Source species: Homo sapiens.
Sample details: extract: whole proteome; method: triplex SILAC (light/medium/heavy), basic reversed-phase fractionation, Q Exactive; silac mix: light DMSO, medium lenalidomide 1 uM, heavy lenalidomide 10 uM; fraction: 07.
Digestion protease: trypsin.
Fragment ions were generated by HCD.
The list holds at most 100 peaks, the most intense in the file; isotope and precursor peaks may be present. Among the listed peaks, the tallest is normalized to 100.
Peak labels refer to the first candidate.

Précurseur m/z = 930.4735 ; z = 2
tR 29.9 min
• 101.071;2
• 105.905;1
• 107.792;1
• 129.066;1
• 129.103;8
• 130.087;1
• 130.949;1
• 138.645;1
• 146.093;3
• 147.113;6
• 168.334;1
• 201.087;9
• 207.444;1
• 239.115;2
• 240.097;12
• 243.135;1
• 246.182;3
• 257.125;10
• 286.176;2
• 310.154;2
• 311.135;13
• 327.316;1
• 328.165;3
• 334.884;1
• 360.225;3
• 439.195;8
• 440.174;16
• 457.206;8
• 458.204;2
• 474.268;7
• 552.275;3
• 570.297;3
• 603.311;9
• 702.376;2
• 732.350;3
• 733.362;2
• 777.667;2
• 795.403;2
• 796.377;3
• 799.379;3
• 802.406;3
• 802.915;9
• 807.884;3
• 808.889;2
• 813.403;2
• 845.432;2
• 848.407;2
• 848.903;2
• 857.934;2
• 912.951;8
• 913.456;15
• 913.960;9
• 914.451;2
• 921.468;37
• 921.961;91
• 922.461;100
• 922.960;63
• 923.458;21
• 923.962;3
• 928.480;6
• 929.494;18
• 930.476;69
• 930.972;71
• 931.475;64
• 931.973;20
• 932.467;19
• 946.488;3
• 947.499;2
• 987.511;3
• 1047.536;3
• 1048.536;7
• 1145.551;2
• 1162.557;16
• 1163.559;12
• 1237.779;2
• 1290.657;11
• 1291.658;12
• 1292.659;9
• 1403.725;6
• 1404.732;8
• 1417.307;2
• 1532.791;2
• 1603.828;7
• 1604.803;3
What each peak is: 147.11 -> y1 +K; 246.18 -> y2 +V; 360.23 -> y3 +N; 474.27 -> y4 +N; 603.31 -> y5 +E; 732.35 -> y6 +E; 845.43 -> y7 +L; 946.49 -> y8 +T; 1047.54 -> y9 +T; 1162.56 -> y10 +D; 1290.66 -> y11 +K; 1403.73 -> y12 +I; 702.38 -> y12^2; 1532.79 -> y13 +E; 1603.83 -> y14 +A; 802.41 -> y14^2; 257.13 -> b2 +QQ; 328.17 -> b3 +A; 457.21 -> b4 +E; 570.30 -> b5 +I; 813.40 -> b7 +KD; 807.88 -> b14^2; 129.10 -> y1-H2O; 130.09 -> y1-NH3; 928.48 -> y8-H2O; 1145.55 -> y10-NH3; 857.93 -> y15-NH3^2; 239.12 -> b2-H2O; 240.10 -> b2-NH3; 310.15 -> b3-H2O; 311.14 -> b3-NH3; 439.20 -> b4-H2O; 440.17 -> b4-NH3; 552.28 -> b5-H2O; 795.40 -> b7-H2O; 796.38 -> b7-NH3; 799.38 -> b14-NH3^2; 848.41 -> b15-H2O^2; 101.07 -> a1; 921.47 -> p-H2O^2; 921.96 -> p-NH3^2; 930.48 -> p^2; 201.09 -> internal AE; 243.14 -> internal EI; 848.90 -> b15-H2O^2 13C; 922.46 -> p-NH3^2 13C; 922.96 -> p-NH3^2 13C2; 923.46 -> p-NH3^2 13C3; 930.97 -> p^2 13C; 931.48 -> p^2 13C2; 931.97 -> p^2 13C3; 947.50 -> y8 13C; 1163.56 -> y10 13C; 1291.66 -> y11 13C; 1292.66 -> y11 13C2; 1404.73 -> y12 13C
Candidate peptides:
- QQAEIKDTTLEENNVK (prob. 99%)
Mods: none | Mass error: +2.8 ppm | Backbone bonds with an ion: 14 of 15 | Protein's organism: Homo sapiens